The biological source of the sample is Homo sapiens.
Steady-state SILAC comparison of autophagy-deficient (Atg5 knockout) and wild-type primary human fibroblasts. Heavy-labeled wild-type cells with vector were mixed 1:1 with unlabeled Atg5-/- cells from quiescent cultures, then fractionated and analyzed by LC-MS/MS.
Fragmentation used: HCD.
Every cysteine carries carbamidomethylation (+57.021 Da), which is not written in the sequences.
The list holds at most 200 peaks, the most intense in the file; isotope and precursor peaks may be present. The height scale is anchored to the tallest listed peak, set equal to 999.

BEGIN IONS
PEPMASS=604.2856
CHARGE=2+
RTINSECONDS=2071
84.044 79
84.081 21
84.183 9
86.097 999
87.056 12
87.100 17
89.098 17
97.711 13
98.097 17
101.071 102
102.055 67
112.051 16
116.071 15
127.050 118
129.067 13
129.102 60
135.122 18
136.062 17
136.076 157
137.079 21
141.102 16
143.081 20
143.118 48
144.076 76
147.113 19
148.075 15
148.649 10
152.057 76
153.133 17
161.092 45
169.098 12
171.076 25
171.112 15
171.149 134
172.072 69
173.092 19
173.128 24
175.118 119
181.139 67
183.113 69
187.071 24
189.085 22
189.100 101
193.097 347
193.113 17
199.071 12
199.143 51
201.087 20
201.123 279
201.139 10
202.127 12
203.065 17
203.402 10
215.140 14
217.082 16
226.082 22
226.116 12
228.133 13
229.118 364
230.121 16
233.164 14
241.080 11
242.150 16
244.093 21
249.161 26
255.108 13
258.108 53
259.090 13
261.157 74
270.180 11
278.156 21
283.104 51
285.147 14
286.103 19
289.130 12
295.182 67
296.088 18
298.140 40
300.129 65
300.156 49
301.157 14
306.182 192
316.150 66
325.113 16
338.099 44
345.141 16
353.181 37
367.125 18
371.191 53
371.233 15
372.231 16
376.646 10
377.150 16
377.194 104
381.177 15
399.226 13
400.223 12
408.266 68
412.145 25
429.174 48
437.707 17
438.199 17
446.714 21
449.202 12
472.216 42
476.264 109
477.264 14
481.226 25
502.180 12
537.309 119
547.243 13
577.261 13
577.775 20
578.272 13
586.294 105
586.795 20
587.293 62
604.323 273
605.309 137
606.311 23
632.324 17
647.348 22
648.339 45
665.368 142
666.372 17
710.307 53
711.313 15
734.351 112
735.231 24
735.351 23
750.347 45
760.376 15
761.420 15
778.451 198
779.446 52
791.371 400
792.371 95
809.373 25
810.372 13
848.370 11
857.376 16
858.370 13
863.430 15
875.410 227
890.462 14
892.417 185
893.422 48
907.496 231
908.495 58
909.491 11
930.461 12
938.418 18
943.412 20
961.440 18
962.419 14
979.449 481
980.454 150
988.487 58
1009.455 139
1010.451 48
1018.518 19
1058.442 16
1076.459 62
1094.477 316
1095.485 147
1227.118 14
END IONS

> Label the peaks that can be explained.
175.118 (y1), 377.194 (y3), 476.264 (y4), 734.351 (y6), 791.371 (y7), 892.417 (y8), 446.714 (y8++), 979.449 (y9), 1094.477 (y10), 229.118 (b2), 316.150 (b3), 289.130 (y2-NH3), 437.707 (y8-H2O++), 438.199 (y8-NH3++), 961.440 (y9-H2O), 962.419 (y9-NH3), 481.226 (y9-H2O++), 1076.459 (y10-H2O), 298.140 (b3-H2O), 201.123 (a2), 143.118 (int. VA-CO), 171.112 (int. VA), 187.071 (int. GE), 203.065 (int. N[Deamidated]S), 241.080 (int. EE-H2O), 259.090 (int. EE), 300.156 (int. EVA), 84.044 (E-H2O immonium), 86.097 (L/I immonium), 102.055 (E immonium), 87.100 (L/I immonium iso1), 202.127 (a2 iso1), 230.121 (b2 iso1), 301.157 (int. EVA iso1), 477.264 (y4 iso1), 735.351 (y6 iso1), 792.371 (y7 iso1), 893.422 (y8 iso1), 980.454 (y9 iso1), 1095.485 (y10 iso1)

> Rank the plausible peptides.
#1 IN[Deamidated]STGEEVAMR [99%]

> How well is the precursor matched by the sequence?
The theoretical value, m/z 604.2848, yields a relative error of +1.3 ppm.

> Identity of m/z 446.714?
The ion y8++ gives the peak at m/z 446.714; it corresponds to the last 8 residues (TGEEVAMR), charge 2+.

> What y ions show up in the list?
y1, y3, y4, y6, y7, y8, y9 and y10.